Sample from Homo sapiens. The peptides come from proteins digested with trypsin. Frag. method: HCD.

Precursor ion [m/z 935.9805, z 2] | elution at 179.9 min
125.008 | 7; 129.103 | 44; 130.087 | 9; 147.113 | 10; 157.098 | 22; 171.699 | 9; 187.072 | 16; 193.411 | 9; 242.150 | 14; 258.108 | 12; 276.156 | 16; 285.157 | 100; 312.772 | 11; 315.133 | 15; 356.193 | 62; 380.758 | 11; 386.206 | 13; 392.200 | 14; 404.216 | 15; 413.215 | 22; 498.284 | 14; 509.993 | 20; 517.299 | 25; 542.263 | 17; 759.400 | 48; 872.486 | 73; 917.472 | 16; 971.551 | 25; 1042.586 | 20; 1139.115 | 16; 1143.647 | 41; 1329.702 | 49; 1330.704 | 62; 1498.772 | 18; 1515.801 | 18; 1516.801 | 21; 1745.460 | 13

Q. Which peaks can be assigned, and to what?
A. 147.113 = y1 +K | 276.156 = y2 +E | 404.216 = y3 +Q | 517.299 = y4 +L | 759.400 = y6 +NQ | 872.486 = y7 +L | 971.551 = y8 +V | 1042.586 = y9 +A | 1143.647 = y10 +T | 1329.702 = y12 +GE | 157.098 = b1 +[+43.0058]-I | 285.157 = b2 +Q | 356.193 = b3 +A | 413.215 = b4 +G | 542.263 = b5 +E | 130.087 = y1-NH3 | 386.206 = y3-H2O | 129.103 = a1 | 187.072 = int GE | 242.150 = int QL | 258.108 = int QE | 315.133 = int AGEG | 1330.704 = y12+i

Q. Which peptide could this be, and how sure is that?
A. [+43.0058]-IQAGEGETAVLNQLQEK
How sure: 0.99

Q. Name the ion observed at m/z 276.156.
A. Ion y2 is the peak at m/z 276.156: the last 2 residues (EK), charge 1+.

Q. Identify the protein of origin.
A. Early endosome antigen 1 (EEA1, Q15075), residues 553 to 569.

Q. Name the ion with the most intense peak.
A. m/z 285.157 is b2: the first 2 residues (IQ), charge 1+.